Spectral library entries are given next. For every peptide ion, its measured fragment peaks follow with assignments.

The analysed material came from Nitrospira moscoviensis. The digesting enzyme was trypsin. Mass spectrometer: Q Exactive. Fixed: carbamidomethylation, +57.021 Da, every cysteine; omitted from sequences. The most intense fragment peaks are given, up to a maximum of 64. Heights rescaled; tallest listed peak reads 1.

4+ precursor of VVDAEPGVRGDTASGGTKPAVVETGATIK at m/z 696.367
199.143|0.384 b2
201.086|0.048 internal-AE
212.138|0.064 internal-TK-H2O
215.101|0.064 internal-VD
230.149|0.126 internal-TK
260.195|0.100 y2
268.164|0.145 internal-PAV
269.161|0.060
286.138|0.077 internal-VDA
314.169|0.204 b3
316.112|0.143 internal-DAE
326.179|0.050
343.232|0.055 y3-H2O
361.243|0.085 y3
367.232|0.056 internal-PAVV
414.268|0.041 y4-H2O
415.180|0.081 internal-VDAE
489.300|0.082 y5
496.278|0.041
543.311|0.120 y11^2
582.297|0.044 internal-PGVRGD
583.797|0.077
590.348|0.170 y6
592.799|0.056
607.360|0.066 y12^2
719.392|0.136 y7
725.375|0.066
726.378|0.069
741.347|0.044
754.380|0.054
757.073|0.187 y24^3
800.424|0.060
808.415|0.088
818.456|0.223 y8
823.771|0.075 y26^3
826.424|0.060
841.412|0.039
856.435|0.059
862.106|0.240 y27^3
895.126|0.049 y28^3
897.395|0.052
898.427|0.065
917.527|0.139 y9
921.502|0.056
955.457|0.108
988.560|0.109 y10
1012.488|0.044
1028.501|0.062
1038.487|0.069
1056.503|0.124
1067.607|0.085 y11-H2O
1069.467|0.053
1085.614|1.000 y11
1156.518|0.062
1184.593|0.163
1213.502|0.051
1256.592|0.043
1270.560|0.085
1327.587|0.063
1343.616|0.064
1353.589|0.058
1371.606|0.166
1388.630|0.051
1499.699|0.098
Confidence in the match: secure, 99%

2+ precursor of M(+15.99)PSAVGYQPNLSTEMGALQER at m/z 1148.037
175.119|0.057 y1
179.843|0.067
181.096|0.090 b2-CH4SO
198.417|0.060
209.052|0.099
221.804|0.066
245.094|0.244 b2
257.771|0.068
292.129|0.065 internal-YQ
301.034|0.065
385.153|0.181 b4-H2O
403.163|0.126 b4
438.235|0.104 b5-CH4SO
450.198|0.088
470.371|0.080
474.237|0.089
495.251|0.087 b6-CH4SO
531.485|0.062
559.258|0.080 b6
658.317|0.082 b7-CH4SO
673.359|0.133 y6
804.394|0.108 y7
834.360|0.065
1034.507|0.078
1121.518|0.178 y10
1428.682|0.120 y13-NH3
1445.699|1.000 y13
1556.730|0.162 y14-NH3
1559.583|0.077
1573.760|0.164 y14
1655.129|0.081
1737.771|0.091
1793.828|0.327 y16
1795.791|0.083
Confidence in the match: secure, 99%

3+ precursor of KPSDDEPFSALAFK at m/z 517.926
115.086|0.046
120.080|0.459 immonium F
129.102|0.385 y1-H2O
130.050|0.057
130.065|0.068
130.086|0.148 y1-NH3
131.081|0.096 internal-SA-CO
133.085|0.039
136.075|0.054
147.112|0.319 y1
157.132|0.058 internal-AL-CO
159.076|0.078 internal-SA
185.092|0.050 internal-PS
185.127|0.110 internal-AL
187.143|0.051
191.117|0.045
217.132|0.220 internal-PF-CO
226.154|0.157 b2
227.102|0.036 internal-EP
245.128|0.059 internal-PF
256.164|0.082 internal-ALA
272.159|0.249 internal-SAL
276.169|0.067 y2-H2O
282.108|0.034 internal-PSD-H2O
288.133|0.060 internal-FSA-H2O
294.180|0.431 y2
300.116|0.059 internal-PSD
306.143|0.044 internal-FSA
313.185|0.041 b3
314.149|0.045 internal-PFS-H2O
318.092|0.035 internal-SDD
325.185|0.063
332.158|0.055 internal-PFS
343.196|0.176 internal-SALA
365.216|0.311 y3
374.206|0.035
376.165|0.035 b7-H2O^2
377.179|0.035
385.175|0.047
403.194|0.039 internal-PFSA
410.203|0.038 b4-H2O
415.144|0.175 internal-PSDD
428.213|0.064 b4
431.743|0.037 y8-H2O^2
440.748|0.078 y8^2
445.242|0.045
462.270|0.038
472.255|0.034
478.300|0.217 y4
490.261|0.055
516.191|0.039
525.227|0.106 b5-H2O
543.238|0.340 b5
544.177|0.144
549.337|0.163 y5
636.368|0.585 y6
644.285|0.065 a6
654.270|0.220 b6-H2O
672.280|1.000 b6
765.427|0.044 y7-H2O
769.332|0.060 b7
783.437|0.202 y7
880.487|0.068 y8
916.399|0.044 b8
Confidence in the match: secure, 99%

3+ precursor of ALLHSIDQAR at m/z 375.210
83.061|0.030
84.045|0.068 immonium Q-NH3
84.081|0.030
86.096|1.000 immonium L/I
87.044|0.036
101.071|0.044 immonium Q
103.039|0.034
104.053|0.038
109.101|0.026
110.071|0.706 immonium H
112.087|0.026 immonium R-NH3
113.096|0.068
120.080|0.119
128.107|0.034
129.065|0.026
129.102|0.025
138.066|0.031
157.133|0.625 a2
158.092|0.070 y1-NH3
166.060|0.194
173.127|0.078 internal-SI-CO
175.118|0.302 y1
178.133|0.059
185.128|0.082 b2
196.143|0.072
197.128|0.034
199.179|0.056
201.122|0.039 internal-SI
223.154|0.119 internal-LH-CO
225.097|0.100 internal-HS
229.074|0.134
229.128|0.048 y2-NH3
233.164|0.032
234.122|0.139
246.155|0.132 y2
247.084|0.194
248.087|0.213
251.148|0.405 internal-LH
304.198|0.038
320.170|0.035 internal-LHS-H2O
338.181|0.063 internal-LHS
357.065|0.042
357.184|0.090 y3-NH3
359.238|0.025
364.232|0.046 internal-LLH
396.192|0.023
404.704|0.236 y7-H2O^2
413.709|0.256 y7^2
423.267|0.023
435.269|0.067 b4
452.731|0.029
453.206|0.036 internal-HSID
461.247|0.050 y8-H2O^2
470.247|0.031 y8^2
489.237|0.143 y4
506.306|0.075
550.294|0.068
602.321|0.133 y5
651.341|0.090
671.342|0.034 y6-H2O
672.330|0.042 y6-NH3
689.353|0.520 y6
699.334|0.037
826.406|0.067 y7
Confidence in the match: secure, 99%

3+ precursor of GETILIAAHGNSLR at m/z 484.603
101.071|0.064
102.055|0.461 immonium E
110.071|0.335 immonium H
112.087|0.070 immonium R-NH3
114.091|0.099
115.087|0.104
117.066|0.072
120.080|1.000
120.088|0.069
124.039|0.084
129.102|0.570
130.049|0.083
136.075|0.068
141.065|0.316
143.117|0.072
145.060|0.341
147.112|0.102
157.097|0.086
158.092|0.082 y1-NH3
159.076|0.399 a2
169.134|0.080
171.111|0.088
175.118|0.447 y1
185.128|0.104
187.071|0.551 b2
187.144|0.382
197.128|0.144
199.180|0.339
201.122|0.077
215.138|0.225
227.174|0.299
232.139|0.081
233.164|0.090
236.155|0.068
246.108|0.072
249.121|0.232
270.107|0.146 b3-H2O
274.102|0.555
277.116|0.067
288.117|0.124 b3
298.210|0.082 internal-LIA
302.146|0.065
319.171|0.249
342.182|0.373 y6^2
355.198|0.084
377.702|0.202 y7^2
396.701|0.090
413.219|0.263 y8^2
432.258|0.181
454.233|0.117
469.250|0.170
471.298|0.195
526.297|0.119 y10^2
546.297|0.324 y5
579.322|0.377
580.323|0.537
683.355|0.281 y6
693.414|0.242
709.364|0.161
754.390|0.193 y7
810.405|0.083
825.426|0.411 y8
825.564|0.066
907.452|0.140
Confidence in the match: secure, 99%